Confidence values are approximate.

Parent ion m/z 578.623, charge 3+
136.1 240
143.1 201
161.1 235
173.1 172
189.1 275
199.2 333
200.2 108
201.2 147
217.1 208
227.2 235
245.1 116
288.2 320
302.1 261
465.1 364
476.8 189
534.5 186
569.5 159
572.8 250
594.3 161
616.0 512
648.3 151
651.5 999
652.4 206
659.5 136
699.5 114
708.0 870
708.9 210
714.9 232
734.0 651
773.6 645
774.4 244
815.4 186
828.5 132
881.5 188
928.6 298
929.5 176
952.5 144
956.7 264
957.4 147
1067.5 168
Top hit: STMLAYDASSIQYRK
Confidence: 99%
PTMs: none
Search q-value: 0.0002
Protein's organism: Mus musculus
Residues the ladder does not order: S1-T2, S9-I11, Q12-K15
Fragment assignments:
594.3	y4
881.5	y7
952.5	y8
476.8	y8++
1067.5	y9
534.5	y9++
616.0	y10++
651.5	y11++
708.0	y12++
773.6	y13++
189.1	b2
302.1	b3-H2O
161.1	a2
572.8	p-H2O+++
136.1	immonium Y

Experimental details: Species of origin: Mus musculus. Sample conditions: strain: Swiss; material: brain synaptic membrane fraction; time: postnatal day 15. Proteins were cut into peptides with trypsin. Instrument: Orbitrap Fusion; fragmentation: HCD. Fragment m/z values are accurate only to about 0.5.